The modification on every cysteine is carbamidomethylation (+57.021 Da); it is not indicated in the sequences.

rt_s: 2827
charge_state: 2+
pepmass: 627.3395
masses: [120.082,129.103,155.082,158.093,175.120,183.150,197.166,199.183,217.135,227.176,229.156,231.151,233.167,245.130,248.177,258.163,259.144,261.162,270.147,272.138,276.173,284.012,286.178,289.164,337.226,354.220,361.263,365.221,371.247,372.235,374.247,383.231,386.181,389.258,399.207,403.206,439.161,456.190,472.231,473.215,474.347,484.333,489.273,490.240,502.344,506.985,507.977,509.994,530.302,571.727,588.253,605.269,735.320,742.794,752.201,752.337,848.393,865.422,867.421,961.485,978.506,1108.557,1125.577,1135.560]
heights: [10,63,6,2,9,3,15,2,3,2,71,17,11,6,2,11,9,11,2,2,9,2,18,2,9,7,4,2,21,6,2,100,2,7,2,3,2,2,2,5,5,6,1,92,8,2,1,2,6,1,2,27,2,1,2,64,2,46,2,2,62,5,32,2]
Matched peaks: 175.120 -> y1 +R, 289.164 -> y2 +N, 403.206 -> y3 +N, 490.240 -> y4 +S, 605.269 -> y5 +D, 752.337 -> y6 +F, 865.422 -> y7 +L, 978.506 -> y8 +L, 1125.577 -> y9 +F, 276.173 -> b2 +KF, 389.258 -> b3 +L, 502.344 -> b4 +L, 158.093 -> y1-17, 272.138 -> y2-17, 386.181 -> y3-17, 472.231 -> y4-18, 473.215 -> y4-17, 848.393 -> y7-17, 961.485 -> y8-17, 1108.557 -> y9-17, 258.163 -> b2-18, 259.144 -> b2-17, 371.247 -> b3-18, 372.235 -> b3-17, 484.333 -> b4-18, 248.177 -> a2, 361.263 -> a3, 474.347 -> a4, 199.183 -> internal LL-28, 227.176 -> internal LL, 233.167 -> internal FL-28, 261.162 -> internal FL, 374.247 -> internal FLL, 489.273 -> internal LLFD, 120.082 -> imm. F
Best hit: KFLLFDSNNR
ID confidence: 99%
Chemical formula: C57H88N16O16
Calculated mass: 1252.6564 Da
Precursor error: +6.4 ppm
Matched intensity: 58%
Bonds covered: 9 of 9

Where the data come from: The biological source of the sample is Homo sapiens. Fragmentation mode: HCD.